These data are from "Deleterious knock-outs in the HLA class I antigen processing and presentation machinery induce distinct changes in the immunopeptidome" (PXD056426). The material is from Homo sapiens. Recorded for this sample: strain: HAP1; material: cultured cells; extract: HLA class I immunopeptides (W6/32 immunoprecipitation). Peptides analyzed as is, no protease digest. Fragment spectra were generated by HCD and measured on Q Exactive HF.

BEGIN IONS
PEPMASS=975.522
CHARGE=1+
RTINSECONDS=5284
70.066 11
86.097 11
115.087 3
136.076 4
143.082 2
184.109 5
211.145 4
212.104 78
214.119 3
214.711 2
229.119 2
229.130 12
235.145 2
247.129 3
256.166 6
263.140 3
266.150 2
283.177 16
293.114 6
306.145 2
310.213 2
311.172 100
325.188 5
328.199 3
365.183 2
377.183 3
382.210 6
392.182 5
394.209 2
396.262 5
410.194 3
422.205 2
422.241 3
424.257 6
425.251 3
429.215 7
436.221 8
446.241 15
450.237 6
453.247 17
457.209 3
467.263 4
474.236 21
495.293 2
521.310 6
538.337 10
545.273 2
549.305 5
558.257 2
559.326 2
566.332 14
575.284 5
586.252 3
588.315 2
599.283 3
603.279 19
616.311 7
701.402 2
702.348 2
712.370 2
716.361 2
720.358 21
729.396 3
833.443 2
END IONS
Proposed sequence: AALPNVYEV
Posterior probability: 99%
Lower-ranked matches: none
Calculated mass: 974.5073 Da; Cleavages seen: 5 of 8; Order taken from the database: P4-N5, E8-V9
Ions assigned:
mz,ion
247.129,y(2)
410.194,y(3)
720.358,y(6)
833.443,y(7)
143.082,b(2)
256.166,b(3)
467.263,b(5)
566.332,b(6)
729.396,b(7)
229.119,y(2)-H2O
392.182,y(3)-H2O
702.348,y(6)-H2O
450.237,b(5)-NH3
549.305,b(6)-NH3
712.370,b(7)-NH3
115.087,a(2)
538.337,a(6)
701.402,a(7)
70.066,Imm-P
86.097,Imm-L/I
136.076,Imm-Y